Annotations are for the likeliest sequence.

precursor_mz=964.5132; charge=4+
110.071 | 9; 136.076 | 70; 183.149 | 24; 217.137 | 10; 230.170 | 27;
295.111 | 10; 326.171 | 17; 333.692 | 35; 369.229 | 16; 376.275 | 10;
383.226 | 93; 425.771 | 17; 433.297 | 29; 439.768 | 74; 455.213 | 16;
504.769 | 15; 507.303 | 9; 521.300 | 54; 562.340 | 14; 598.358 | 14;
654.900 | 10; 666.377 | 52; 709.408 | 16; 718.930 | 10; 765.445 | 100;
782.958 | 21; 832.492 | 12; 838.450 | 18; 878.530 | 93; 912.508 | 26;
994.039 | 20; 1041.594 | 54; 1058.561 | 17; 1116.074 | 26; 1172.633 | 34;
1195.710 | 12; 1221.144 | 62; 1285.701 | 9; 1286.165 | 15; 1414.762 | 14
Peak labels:
  110.071 imm(H)
  136.076 imm(Y)
  230.170 tag ion
  295.111 int(YM)
  326.171 int(PID)
  333.692 b4++
  376.275 y1
  383.226 b5++
  433.297 y2
  439.768 b6++
  455.213 int(EPID)
  521.300 b7++
  562.340 y3
  598.358 y6++
  654.900 y7++
  666.377 b4
  709.408 y4
  718.930 y8++
  765.445 b5
  782.958 y9++
  832.492 y10++
  838.450 y5
  878.530 b6
  912.508 y11++
  994.039 y12++
  1041.594 b7
  1058.561 y13++
  1116.074 y14++
  1172.633 b8
  1195.710 y6
  1221.144 y16++
  1414.762 b10
Best hit: [TMT6plex]-HGLEVIYMIEPIDEYC[Carbamidomethyl]VQQLK[TMT6plex]EFEGK[TMT6plex]
Confidence in the match: 99%
Modified residues: a TMT 6/10/11-plex tag on the N-terminus, carbamidomethylation on C16, a TMT 6/10/11-plex tag on K21 and a TMT 6/10/11-plex tag on K26 | Formula: C167[13C]12H279N36[15N]3O50S2 | Calculated mass: 3854.0243 Da | Precursor mass error: -0.2 ppm | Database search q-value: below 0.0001 | Protein: Heat shock protein HSP 90-alpha (Hsp90aa1, P07901) | Organism: Mus musculus | Measured neutral mass: 3854.024 Da

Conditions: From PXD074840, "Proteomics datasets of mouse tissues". Species: Mus musculus. Conditions of this sample: strain: C57BL/6N; sex: male and female mixed in TMT set. Protease used: trypsin. Data were collected with HCD fragmentation on Orbitrap Exploris 240.